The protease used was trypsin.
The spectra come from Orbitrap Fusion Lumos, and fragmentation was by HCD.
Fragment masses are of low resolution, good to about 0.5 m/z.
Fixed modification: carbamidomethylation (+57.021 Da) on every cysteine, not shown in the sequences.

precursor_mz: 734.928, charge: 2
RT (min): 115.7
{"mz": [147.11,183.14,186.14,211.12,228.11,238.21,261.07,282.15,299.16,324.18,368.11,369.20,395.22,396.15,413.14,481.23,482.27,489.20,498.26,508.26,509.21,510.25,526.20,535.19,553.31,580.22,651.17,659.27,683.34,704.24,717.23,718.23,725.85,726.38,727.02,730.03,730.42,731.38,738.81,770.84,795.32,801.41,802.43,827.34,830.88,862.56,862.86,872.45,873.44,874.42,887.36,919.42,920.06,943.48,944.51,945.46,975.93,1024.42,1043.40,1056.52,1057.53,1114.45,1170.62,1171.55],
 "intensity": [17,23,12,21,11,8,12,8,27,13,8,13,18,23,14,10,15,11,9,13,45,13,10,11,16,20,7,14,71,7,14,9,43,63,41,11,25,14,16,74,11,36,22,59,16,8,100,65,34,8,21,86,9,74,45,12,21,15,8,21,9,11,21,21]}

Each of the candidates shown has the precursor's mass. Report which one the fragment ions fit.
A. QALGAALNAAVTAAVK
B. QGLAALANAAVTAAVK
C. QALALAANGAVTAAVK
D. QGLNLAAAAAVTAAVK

QGLNLAAAAAVTAAVK, listed as D. Matched ions (b and y): 4 for A, 7 for B, 4 for C and 13 for D.

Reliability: very high, 99%
Annotated peaks: y1 = 147.11 | b2 = 186.14 | y2-H2O = 228.11 | b3-NH3 = 282.15 | b3 = 299.16 | b4-H2O = 395.22 | b4-NH3 = 396.15 | b4 = 413.14 | y5 = 489.20 | a5 = 498.26 | b5-H2O = 508.26 | b5-NH3 = 509.21 | b5-NH3 13C = 510.25 | b5 = 526.20 | b6-NH3 = 580.22 | b7-NH3 = 651.17 | y7 = 659.27 | parent-H2O²⁺ = 725.85 | y8 = 730.42 | y8 13C = 731.38 | y9 = 801.41 | y9 13C = 802.43 | y10 = 872.45 | y10 13C = 873.44 | y11 = 943.48 | y11 13C = 944.51 | y12 = 1056.52 | y12 13C = 1057.53 | y13 = 1170.62